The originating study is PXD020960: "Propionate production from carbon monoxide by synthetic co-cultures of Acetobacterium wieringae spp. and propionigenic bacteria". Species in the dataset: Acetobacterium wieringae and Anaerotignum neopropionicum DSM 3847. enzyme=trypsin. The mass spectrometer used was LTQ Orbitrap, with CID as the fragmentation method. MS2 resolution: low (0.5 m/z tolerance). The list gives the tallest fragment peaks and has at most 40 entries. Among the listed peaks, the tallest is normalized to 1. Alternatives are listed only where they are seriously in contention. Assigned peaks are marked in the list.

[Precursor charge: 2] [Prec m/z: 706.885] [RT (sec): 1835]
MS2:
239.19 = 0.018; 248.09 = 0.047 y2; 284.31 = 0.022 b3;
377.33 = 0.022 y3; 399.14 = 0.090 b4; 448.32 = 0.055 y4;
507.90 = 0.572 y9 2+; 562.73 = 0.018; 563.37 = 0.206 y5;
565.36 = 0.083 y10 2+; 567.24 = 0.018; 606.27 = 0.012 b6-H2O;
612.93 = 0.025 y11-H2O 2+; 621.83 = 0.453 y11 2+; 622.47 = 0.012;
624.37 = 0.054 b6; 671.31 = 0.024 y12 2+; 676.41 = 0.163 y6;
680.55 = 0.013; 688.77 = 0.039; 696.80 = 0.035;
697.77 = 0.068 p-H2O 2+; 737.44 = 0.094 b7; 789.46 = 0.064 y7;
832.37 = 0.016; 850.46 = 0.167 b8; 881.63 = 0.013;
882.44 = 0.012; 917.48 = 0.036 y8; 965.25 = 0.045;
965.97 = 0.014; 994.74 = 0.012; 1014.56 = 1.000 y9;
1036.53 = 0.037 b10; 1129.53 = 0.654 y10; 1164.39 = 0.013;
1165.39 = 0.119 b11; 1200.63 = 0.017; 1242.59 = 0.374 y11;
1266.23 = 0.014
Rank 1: AVIDPQLLDAETK
Conf.: 99%
Other possibilities: -
Theoretical neutral mass: 1411.7559 Da | Share of listed intensity explained: 93% | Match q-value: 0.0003 | From protein: S-adenosylmethionine synthase (metK, A0ABY6HEK8) | Organism: Acetobacterium wieringae | Measured neutral mass: 1411.755 Da | Order not shown by the fragments: T12-K13